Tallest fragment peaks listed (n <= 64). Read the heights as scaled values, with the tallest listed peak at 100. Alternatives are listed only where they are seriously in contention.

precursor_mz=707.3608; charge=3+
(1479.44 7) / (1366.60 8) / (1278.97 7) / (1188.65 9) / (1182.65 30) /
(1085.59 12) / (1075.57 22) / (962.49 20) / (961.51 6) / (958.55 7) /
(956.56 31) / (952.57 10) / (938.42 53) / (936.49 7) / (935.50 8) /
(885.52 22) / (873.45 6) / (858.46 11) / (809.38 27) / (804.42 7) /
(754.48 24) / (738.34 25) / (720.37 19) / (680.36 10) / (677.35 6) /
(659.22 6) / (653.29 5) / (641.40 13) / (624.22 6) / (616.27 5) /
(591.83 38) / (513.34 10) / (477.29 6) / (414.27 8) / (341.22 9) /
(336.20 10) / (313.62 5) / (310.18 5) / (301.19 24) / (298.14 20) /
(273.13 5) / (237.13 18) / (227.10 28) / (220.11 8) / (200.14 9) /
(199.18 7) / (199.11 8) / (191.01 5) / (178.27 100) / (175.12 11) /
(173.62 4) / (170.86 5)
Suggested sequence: VHVSEEGAEPEAMLQVLGPK
ID confidence: very strong, 99%
Elemental formula: C92H150N24O31S
Monoisotopic mass: 2119.0620 Da
Precursor mass error: -0.7 ppm
Matched intensity: 54%
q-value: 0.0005
Protein: Gelsolin (GSN, A0A2I3NC45)
Position in protein: 285-304
Order taken from the database: V1-H2, S4-G7, G18-K20
Fragment ions: 199.11 EP-28 internal, 227.10 EP internal, 237.13 b2, 298.14 AEP internal, 301.19 y3, 336.20 b3, 341.22 LQV internal, 414.27 y4, 513.34 y5, 591.83 y11^2+, 641.40 y6, 738.34 b7, 754.48 y7, 809.38 b8, 885.52 y8, 938.42 b9, 956.56 y9, 1085.59 y10, 1182.65 y11, 1366.60 b13

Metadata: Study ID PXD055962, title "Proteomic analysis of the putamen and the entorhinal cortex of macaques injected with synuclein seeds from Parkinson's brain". The peptides result from digestion with trypsin. Spectra from Orbitrap Fusion Lumos, fragmentation method HCD.